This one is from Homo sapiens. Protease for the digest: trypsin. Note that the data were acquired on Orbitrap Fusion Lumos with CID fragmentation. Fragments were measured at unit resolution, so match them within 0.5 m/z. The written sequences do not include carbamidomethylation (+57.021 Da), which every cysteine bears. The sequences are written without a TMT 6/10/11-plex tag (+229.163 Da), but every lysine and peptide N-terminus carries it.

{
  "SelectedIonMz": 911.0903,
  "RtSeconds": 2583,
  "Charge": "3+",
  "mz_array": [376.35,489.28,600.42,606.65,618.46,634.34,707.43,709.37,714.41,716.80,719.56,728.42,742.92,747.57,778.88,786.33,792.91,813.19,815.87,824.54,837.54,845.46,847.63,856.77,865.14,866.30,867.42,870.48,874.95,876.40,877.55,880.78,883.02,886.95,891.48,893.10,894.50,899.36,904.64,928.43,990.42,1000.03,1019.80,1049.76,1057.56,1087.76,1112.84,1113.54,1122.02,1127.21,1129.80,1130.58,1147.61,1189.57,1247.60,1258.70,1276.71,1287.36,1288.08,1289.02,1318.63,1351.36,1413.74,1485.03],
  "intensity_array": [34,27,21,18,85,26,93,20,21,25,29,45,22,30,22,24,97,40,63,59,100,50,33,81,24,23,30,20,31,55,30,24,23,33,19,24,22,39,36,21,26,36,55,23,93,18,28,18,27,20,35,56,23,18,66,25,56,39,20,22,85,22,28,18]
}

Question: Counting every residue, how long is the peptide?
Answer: 19 amino acid residues.

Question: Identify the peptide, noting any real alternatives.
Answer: DCELENQEAHEQDGNDELK (prob. 0.99)

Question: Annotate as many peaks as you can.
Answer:
792.91 → b(11)^2
1057.56 → b(16)^2
707.43 → y(10)^2
618.46 → y(3)
1318.63 → b(9)
856.77 → b(12)^2
1247.60 → b(8)
1276.71 → y(9)
876.40 → b(5)
728.42 → b(10)^2
904.64 → y(6)
1000.03 → b(15)^2
376.35 → y(1)
847.63 → y(5)
877.55 → b(5) 13C
719.56 → b(10)-H2O^2
1413.74 → y(10)
1122.02 → b(17)^2
489.28 → y(2)
634.34 → b(3)
990.42 → b(6)
1258.70 → y(9)-H2O
1147.61 → y(8)
1049.76 → y(16)^2
742.92 → y(11)^2
600.42 → y(3)-H2O
928.43 → y(14)^2

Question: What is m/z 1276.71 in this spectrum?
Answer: m/z 1276.71, ion y(9), the last 9 residues (EQDGNDELK), charge 1+.

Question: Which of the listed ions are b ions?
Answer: b3, b5, b6, b8, b9, b10, b11, b12, b15, b16 and b17.